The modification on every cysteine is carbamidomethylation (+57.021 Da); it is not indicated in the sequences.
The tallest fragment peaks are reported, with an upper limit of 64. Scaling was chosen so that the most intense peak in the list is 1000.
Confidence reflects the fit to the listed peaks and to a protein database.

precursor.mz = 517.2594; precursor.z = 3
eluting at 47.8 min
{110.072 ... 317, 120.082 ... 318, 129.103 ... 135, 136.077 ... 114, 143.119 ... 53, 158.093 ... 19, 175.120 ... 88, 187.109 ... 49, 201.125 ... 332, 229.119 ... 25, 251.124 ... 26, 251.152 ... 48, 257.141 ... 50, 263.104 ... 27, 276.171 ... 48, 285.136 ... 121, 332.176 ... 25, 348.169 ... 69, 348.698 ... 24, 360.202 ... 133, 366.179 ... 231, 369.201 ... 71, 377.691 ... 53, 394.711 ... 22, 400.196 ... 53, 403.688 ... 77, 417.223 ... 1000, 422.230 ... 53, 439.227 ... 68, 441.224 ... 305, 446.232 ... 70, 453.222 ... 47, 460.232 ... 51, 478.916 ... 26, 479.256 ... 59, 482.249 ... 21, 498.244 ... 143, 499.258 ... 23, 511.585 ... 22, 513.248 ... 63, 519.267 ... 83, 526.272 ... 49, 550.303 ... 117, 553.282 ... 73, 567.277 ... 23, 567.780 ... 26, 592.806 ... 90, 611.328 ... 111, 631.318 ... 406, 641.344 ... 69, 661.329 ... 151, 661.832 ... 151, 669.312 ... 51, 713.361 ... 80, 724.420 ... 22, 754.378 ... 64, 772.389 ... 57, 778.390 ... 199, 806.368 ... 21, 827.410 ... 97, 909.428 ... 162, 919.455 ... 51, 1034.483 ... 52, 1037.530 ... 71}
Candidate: DLHFKMFDVGGQR (prob. 0.99)
PTMs: none | Elemental formula: C69H104N20O19S | Precursor mass error: +3.6 ppm | Matched intensity: 75% | Neutral mass: 1548.756 Da | Residues the ladder does not order: G11-Q12
Fragment annotation:
| m/z | ion |
|---|---|
| 110.07 | Imm-H |
| 120.08 | Imm-F |
| 158.09 | y1-NH3 |
| 175.12 | y1 |
| 201.13 | a2 |
| 229.12 | b2 |
| 251.15 | internal LH |
| 257.14 | internal HF-CO |
| 263.10 | internal FD |
| 276.17 | internal FK |
| 285.14 | internal HF |
| 348.17 | b3-H2O |
| 360.20 | y3 |
| 366.18 | b3 |
| 377.69 | b6-H2O^2 |
| 400.20 | y4-NH3 |
| 417.22 | y4 |
| 441.22 | y11^3 |
| 460.23 | b7^2 |
| 478.92 | y12^3 |
| 511.59 | p-NH3^3 |
| 513.25 | b4 |
| 519.27 | y9^2 |
| 567.28 | b9^2 |
| 567.78 | b9^2 iso1 |
| 592.81 | y10^2 |
| 631.32 | y6 |
| 641.34 | b5 |
| 661.33 | y11^2 |
| 661.83 | y11^2 iso1 |
| 754.38 | b6-H2O |
| 772.39 | b6 |
| 778.39 | y7 |
| 909.43 | y8 |
| 919.46 | b7 |
| 1034.48 | b8 |
| 1037.53 | y9 |

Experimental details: This one is from Homo sapiens. The peptides come from proteins digested with trypsin. Fragmentation was done with HCD.